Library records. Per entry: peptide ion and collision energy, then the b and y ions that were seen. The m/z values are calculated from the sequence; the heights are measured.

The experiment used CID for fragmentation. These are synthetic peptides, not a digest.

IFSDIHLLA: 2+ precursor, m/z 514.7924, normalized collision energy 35
203.139: 2 "y2"
227.145: 2 "y4²⁺"
261.160: 31 "b2"
348.192: 3 "b3"
413.727: 9 "b7²⁺"
453.282: 6 "y4"
458.250: 2 "y8²⁺"
463.219: 5 "b4"
470.269: 48 "b8²⁺"
566.366: 9 "y5"
576.303: 3 "b5"
681.393: 6 "y6"
713.362: 3 "b6"
768.425: 100 "y7"
826.446: 10 "b7"
915.493: 9 "y8"
939.530: 4 "b8"

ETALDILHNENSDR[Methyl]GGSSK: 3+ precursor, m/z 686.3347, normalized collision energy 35
231.098: 1 "b2"
302.135: 2 "b3"
303.172: 13 "y6²⁺"
404.201: 1 "y8²⁺"
415.219: 1 "b4"
435.220: 3 "y5"
461.223: 14 "y9²⁺"
504.261: 1 "b9²⁺"
525.744: 4 "y10²⁺"
530.246: 2 "b5"
568.783: 1 "b10²⁺"
582.766: 35 "y11²⁺"
605.337: 7 "y6"
625.804: 5 "b11²⁺"
643.330: 21 "b6"
651.295: 97 "y12²⁺"
669.320: 14 "b12²⁺"
707.837: 100 "y13²⁺"
720.363: 2 "y7"
756.414: 3 "b7"
764.379: 45 "y14²⁺"
807.396: 3 "y8"
811.892: 2 "b14²⁺"
821.893: 77 "y15²⁺"
868.914: 2 "b16²⁺"
878.435: 43 "y16²⁺"
893.473: 2 "b8"
912.430: 2 "b17²⁺"
913.953: 41 "y17²⁺"
921.438: 4 "y9"
955.946: 15 "b18²⁺"
964.477: 6 "y18²⁺"
1050.481: 1 "y10"
1136.558: 1 "b10"
1164.524: 3 "y11"

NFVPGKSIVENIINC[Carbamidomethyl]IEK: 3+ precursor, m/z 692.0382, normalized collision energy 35
262.119: 8 "b2"
361.187: 28 "b3"
549.270: 2 "y4"
566.787: 1 "y9²⁺"
593.317: 6 "b11²⁺"
649.859: 18 "b12²⁺"
663.313: 8 "y5"
706.401: 2 "b13²⁺"
763.422: 1 "b14²⁺"
776.397: 18 "y6"
808.937: 1 "y14²⁺"
843.472: 2 "b8"
857.464: 100 "y15²⁺"
889.481: 1 "y7"
899.980: 2 "b16²⁺"
906.998: 28 "y16²⁺"
942.541: 1 "b9"
964.501: 5 "b17²⁺"
1003.524: 1 "y8"

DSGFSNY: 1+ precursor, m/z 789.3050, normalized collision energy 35
260.088: 4 "b3"
296.124: 6 "y2"
383.156: 44 "y3"
407.156: 31 "b4"
494.188: 56 "b5"
530.225: 12 "y4"
587.246: 28 "y5"
608.231: 100 "b6"
674.278: 4 "y6"

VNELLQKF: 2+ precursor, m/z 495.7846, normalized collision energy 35
166.086: 32 "y1"
294.181: 75 "y2"
324.708: 48 "y5²⁺"
343.161: 4 "b3"
413.245: 16 "b7²⁺"
422.240: 75 "y3"
456.245: 9 "b4"
535.324: 100 "y4"
569.329: 12 "b5"
648.408: 17 "y5"
697.388: 17 "b6"
825.483: 21 "b7"

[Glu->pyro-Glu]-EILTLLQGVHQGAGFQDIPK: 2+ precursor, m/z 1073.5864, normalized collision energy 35
338.207: 4 "b3"
357.250: 16 "y3"
439.255: 23 "b4"
472.277: 6 "y4"
552.339: 28 "b5"
599.304: 3 "y11²⁺"
600.335: 7 "y5"
607.848: 1 "b11²⁺"
636.359: 1 "b12²⁺"
648.838: 2 "y12²⁺"
665.423: 25 "b6"
677.349: 4 "y13²⁺"
700.388: 2 "b14²⁺"
741.378: 3 "y14²⁺"
747.404: 5 "y6"
793.482: 3 "b7"
797.920: 18 "y15²⁺"
804.425: 20 "y7"
850.503: 59 "b8"
854.462: 12 "y16²⁺"
875.462: 10 "y8"
895.465: 2 "b17²⁺"
904.986: 19 "y17²⁺"
932.484: 58 "y9"
949.572: 7 "b9"
952.007: 2 "b18²⁺"
961.528: 11 "y18²⁺"
1000.534: 1 "b19²⁺"
1060.542: 14 "y10"
1086.631: 18 "b10"
1197.601: 100 "y11"
1214.689: 40 "b11"
1271.711: 12 "b12"
1296.670: 13 "y12"
1342.748: 26 "b13"
1353.691: 70 "y13"
1399.769: 9 "b14"
1481.750: 14 "y14"
1546.838: 12 "b15"
1594.834: 14 "y15"
1674.896: 8 "b16"
1707.918: 2 "y16"
1789.923: 43 "b17"
1903.007: 68 "b18"

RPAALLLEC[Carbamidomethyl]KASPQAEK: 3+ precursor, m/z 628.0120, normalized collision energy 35
254.161: 2 "b2"
276.155: 3 "y2"
311.705: 2 "b6²⁺"
325.198: 2 "b3"
347.193: 8 "y3"
368.247: 9 "b7²⁺"
396.235: 4 "b4"
429.738: 6 "y8²⁺"
432.769: 8 "b8²⁺"
475.251: 3 "y4"
509.319: 69 "b5"
512.784: 6 "b9²⁺"
572.304: 36 "y5"
574.274: 9 "y10²⁺"
576.832: 10 "b10²⁺"
612.350: 18 "b11²⁺"
622.404: 55 "b6"
655.866: 18 "b12²⁺"
659.336: 46 "y6"
687.358: 3 "y12²⁺"
704.392: 3 "b13²⁺"
730.373: 100 "y7"
735.488: 47 "b7"
743.900: 3 "y13²⁺"
768.422: 17 "b14²⁺"
803.940: 17 "b15²⁺"
814.937: 3 "y15²⁺"
858.468: 23 "y8"
863.464: 29 "y16²⁺"
864.530: 91 "b8"
868.462: 30 "b16²⁺"
1018.499: 15 "y9"
1024.561: 32 "b9"
1147.541: 8 "y10"
1152.656: 3 "b10"
1223.693: 1 "b11"
1260.625: 2 "y11"

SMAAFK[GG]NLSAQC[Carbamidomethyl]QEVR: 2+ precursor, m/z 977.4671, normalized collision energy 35
274.187: 3 "y2"
290.117: 3 "b3"
361.154: 4 "b4"
403.230: 10 "y3"
489.247: 2 "b8²⁺"
508.222: 7 "b5"
531.289: 16 "y4"
532.763: 10 "b9²⁺"
545.769: 1 "y9²⁺"
602.791: 2 "y10²⁺"
691.319: 59 "y5"
723.860: 23 "y11²⁺"
750.360: 30 "b6"
776.356: 4 "b13²⁺"
797.394: 40 "y12²⁺"
819.378: 62 "y6"
832.912: 28 "y13²⁺"
840.877: 3 "b14²⁺"
864.403: 15 "b7"
868.431: 32 "y14²⁺"
890.415: 76 "y7"
933.951: 8 "y15²⁺"
1064.519: 19 "b9"
1090.531: 44 "y9"
1135.556: 23 "b10"
1204.574: 100 "y10"
1263.615: 21 "b11"
1423.646: 5 "b12"
1446.712: 30 "y11"
1551.704: 7 "b13"
1593.780: 9 "y12"
1664.817: 3 "y13"
1680.747: 9 "b14"
1735.854: 1 "y14"
1779.815: 20 "b15"

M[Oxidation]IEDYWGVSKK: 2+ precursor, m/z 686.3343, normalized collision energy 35
261.127: 15 "b2"
275.208: 3 "y2"
362.240: 27 "y3"
390.169: 21 "b3"
434.240: 2 "y7²⁺"
461.308: 6 "y4"
491.753: 2 "y8²⁺"
505.196: 35 "b4"
518.330: 39 "y5"
556.275: 15 "y9²⁺"
613.282: 8 "b10²⁺"
668.260: 19 "b5"
704.409: 33 "y6"
854.339: 10 "b6"
867.472: 77 "y7"
911.360: 5 "b7"
982.499: 62 "y8"
1010.429: 17 "b8"
1097.461: 5 "b9"
1111.542: 100 "y9"
1224.626: 5 "y10"
1225.556: 5 "b10"

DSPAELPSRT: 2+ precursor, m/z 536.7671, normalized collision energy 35
203.066: 1 "b2"
276.167: 2 "y2"
363.199: 1 "y3"
371.156: 5 "b4"
435.738: 100 "y8²⁺"
460.251: 59 "y4"
477.238: 14 "b9²⁺"
479.254: 6 "y9²⁺"
500.199: 18 "b5"
573.336: 23 "y5"
613.283: 31 "b6"
702.378: 6 "y6"
773.415: 1 "y7"
870.468: 4 "y8"
953.469: 2 "b9"

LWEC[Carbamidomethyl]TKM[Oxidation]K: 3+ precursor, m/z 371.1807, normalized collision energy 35
147.113: 1 "y1"
294.148: 1 "y2"
300.171: 21 "b2"
342.164: 6 "y5²⁺"
406.686: 92 "y6²⁺"
429.213: 1 "b3"
483.215: 4 "b7²⁺"
499.725: 100 "y7²⁺"
523.291: 1 "y4"
683.321: 2 "y5"

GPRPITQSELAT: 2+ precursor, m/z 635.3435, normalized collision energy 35
311.183: 1 "b3"
483.754: 3 "b9²⁺"
520.261: 1 "y5"
521.319: 3 "b5"
540.296: 29 "b10²⁺"
558.306: 3 "y10²⁺"
575.814: 100 "b11²⁺"
606.833: 1 "y11²⁺"
622.367: 1 "b6"
749.368: 1 "y7"
750.426: 3 "b7"
959.504: 1 "y9"
966.500: 5 "b9"
1079.584: 6 "b10"

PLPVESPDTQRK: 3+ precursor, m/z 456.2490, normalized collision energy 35
211.144: 7 "b2"
416.220: 1 "y7²⁺"
578.801: 100 "y10²⁺"
635.344: 1 "y11²⁺"

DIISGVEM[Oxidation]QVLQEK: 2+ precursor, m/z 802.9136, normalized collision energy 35
229.118: 3 "b2"
276.155: 20 "y2"
342.202: 11 "b3"
404.214: 47 "y3"
429.234: 13 "b4"
486.256: 7 "b5"
517.298: 84 "y4"
585.324: 28 "b6"
588.800: 3 "y10²⁺"
616.366: 28 "y5"
632.316: 64 "y11²⁺"
688.858: 100 "y12²⁺"
714.367: 14 "b7"
744.425: 23 "y6"
745.400: 9 "y13²⁺"
861.402: 14 "b8"
891.460: 39 "y7"
989.461: 19 "b9"
1020.503: 100 "y8"
1088.529: 74 "b10"
1119.571: 18 "y9"
1176.593: 53 "y10"
1201.613: 81 "b11"
1263.625: 59 "y11"
1329.672: 50 "b12"
1376.709: 4 "y12"
1458.714: 27 "b13"